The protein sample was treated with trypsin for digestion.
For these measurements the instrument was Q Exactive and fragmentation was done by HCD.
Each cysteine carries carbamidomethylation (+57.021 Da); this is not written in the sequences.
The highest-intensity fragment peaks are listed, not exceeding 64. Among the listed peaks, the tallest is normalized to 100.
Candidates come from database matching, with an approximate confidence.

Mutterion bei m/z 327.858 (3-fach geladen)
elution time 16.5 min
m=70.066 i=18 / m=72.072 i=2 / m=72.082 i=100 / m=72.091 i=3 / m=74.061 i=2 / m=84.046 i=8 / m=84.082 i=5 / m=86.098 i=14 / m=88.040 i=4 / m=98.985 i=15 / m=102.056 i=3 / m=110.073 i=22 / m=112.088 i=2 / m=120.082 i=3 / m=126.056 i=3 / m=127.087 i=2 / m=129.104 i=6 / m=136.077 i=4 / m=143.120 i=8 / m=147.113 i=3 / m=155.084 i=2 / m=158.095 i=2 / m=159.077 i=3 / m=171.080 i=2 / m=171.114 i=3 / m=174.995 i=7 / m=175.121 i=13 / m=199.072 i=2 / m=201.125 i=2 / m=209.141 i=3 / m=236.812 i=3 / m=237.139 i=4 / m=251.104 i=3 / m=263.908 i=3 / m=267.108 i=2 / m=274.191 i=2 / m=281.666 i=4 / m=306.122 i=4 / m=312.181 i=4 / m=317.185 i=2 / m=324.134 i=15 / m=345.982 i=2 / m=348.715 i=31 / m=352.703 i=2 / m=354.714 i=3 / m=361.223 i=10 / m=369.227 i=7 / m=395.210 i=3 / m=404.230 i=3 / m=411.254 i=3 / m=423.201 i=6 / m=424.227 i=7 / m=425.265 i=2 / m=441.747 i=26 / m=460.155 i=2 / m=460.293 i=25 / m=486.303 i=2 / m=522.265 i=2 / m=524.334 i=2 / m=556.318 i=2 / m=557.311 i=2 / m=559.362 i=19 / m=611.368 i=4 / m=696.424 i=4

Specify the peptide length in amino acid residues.
The peptide has 9 residues.

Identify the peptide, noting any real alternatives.
* VGEHVVSVR - high, 99%

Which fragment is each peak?
72.082,immonium V
84.046,immonium E-18
102.056,immonium E
110.073,immonium H
112.088,immonium R-17
129.104,a2
158.095,y1-17
175.121,y1
209.141,internal HV-28
237.139,internal HV
274.191,y2
306.122,internal GEH-18
324.134,internal GEH
348.715,y6^2+
361.223,y3
395.210,a4
404.230,y7-18^2+
423.201,b4
441.747,y8^2+
460.293,y4
559.362,y5
696.424,y6

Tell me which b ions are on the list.
b4.

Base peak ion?
It is immonium V at m/z 72.082: the immonium ion of valine.